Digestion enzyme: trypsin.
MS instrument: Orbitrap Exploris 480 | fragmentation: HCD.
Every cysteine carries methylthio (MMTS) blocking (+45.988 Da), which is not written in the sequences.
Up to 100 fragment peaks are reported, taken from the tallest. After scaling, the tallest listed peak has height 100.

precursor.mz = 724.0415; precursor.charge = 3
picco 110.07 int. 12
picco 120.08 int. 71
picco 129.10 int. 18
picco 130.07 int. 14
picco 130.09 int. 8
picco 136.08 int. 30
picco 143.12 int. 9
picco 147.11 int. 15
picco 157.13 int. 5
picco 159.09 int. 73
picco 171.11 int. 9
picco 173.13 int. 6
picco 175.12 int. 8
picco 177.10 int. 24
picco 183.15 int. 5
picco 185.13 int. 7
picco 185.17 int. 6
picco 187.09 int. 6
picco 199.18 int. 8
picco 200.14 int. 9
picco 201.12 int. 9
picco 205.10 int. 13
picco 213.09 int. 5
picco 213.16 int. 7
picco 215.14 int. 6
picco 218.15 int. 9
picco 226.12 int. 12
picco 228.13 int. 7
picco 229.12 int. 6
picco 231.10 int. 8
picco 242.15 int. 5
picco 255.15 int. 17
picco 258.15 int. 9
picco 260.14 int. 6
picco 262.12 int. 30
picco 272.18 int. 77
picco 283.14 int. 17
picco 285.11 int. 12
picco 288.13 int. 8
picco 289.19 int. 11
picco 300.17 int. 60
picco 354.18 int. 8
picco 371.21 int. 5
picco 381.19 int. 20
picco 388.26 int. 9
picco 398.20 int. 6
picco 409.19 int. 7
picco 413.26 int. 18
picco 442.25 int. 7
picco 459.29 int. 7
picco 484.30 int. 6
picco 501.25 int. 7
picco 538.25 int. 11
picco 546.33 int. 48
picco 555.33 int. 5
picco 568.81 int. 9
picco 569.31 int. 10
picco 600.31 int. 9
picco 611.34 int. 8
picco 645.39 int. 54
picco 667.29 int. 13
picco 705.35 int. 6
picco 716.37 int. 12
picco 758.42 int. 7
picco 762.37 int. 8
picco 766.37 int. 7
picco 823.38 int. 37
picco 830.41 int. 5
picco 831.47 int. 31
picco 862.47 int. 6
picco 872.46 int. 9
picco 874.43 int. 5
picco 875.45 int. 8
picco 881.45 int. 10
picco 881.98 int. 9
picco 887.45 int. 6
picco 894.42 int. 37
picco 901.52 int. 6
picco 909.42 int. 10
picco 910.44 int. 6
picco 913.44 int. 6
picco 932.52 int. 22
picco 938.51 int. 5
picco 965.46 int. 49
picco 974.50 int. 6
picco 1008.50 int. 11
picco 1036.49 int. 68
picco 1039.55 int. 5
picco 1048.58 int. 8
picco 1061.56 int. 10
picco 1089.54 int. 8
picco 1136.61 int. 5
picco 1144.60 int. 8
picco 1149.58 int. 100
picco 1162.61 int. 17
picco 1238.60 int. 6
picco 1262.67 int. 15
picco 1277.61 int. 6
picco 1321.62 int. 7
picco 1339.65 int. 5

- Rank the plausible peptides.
  GFGFPQGAFVTETWVSAVAAK (confidence 0.99)

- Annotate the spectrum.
  147.11 -> y_1; 218.15 -> y_2; 289.19 -> y_3; 388.26 -> y_4; 459.29 -> y_5; 546.33 -> y_6; 645.39 -> y_7; 831.47 -> y_8; 932.52 -> y_9; 1061.56 -> y_10; 1162.61 -> y_11; 881.45 -> y_17++; 205.10 -> b_2; 262.12 -> b_3; 409.19 -> b_4; 909.42 -> b_9; 1008.50 -> b_10; 1238.60 -> b_12; 1339.65 -> b_13; 129.10 -> y_1-H2O; 130.09 -> y_1-NH3; 201.12 -> y_2-NH3; 1144.60 -> y_11-H2O; 872.46 -> y_17-H2O++; 974.50 -> y_19-H2O++; 187.09 -> b_2-H2O; 1321.62 -> b_13-H2O; 177.10 -> a_2; 381.19 -> a_4; 242.15 -> int AVA; 283.14 -> int PQG; 354.18 -> int PQGA; 501.25 -> int PQGAF; 600.31 -> int PQGAFV; 120.08 -> imm F; 159.09 -> imm W
Looks chimeric with: WLLAAAGVEFDEK (2+, m/z 724.88): 300.17 -> b_2; 413.26 -> b_3; 484.30 -> b_4; 538.25 -> y_4; 555.33 -> b_5; 667.29 -> y_5; 766.37 -> y_6; 823.38 -> y_7; 894.42 -> y_8; 965.46 -> y_9; 1036.49 -> y_10; 1149.58 -> y_11; 1262.67 -> y_12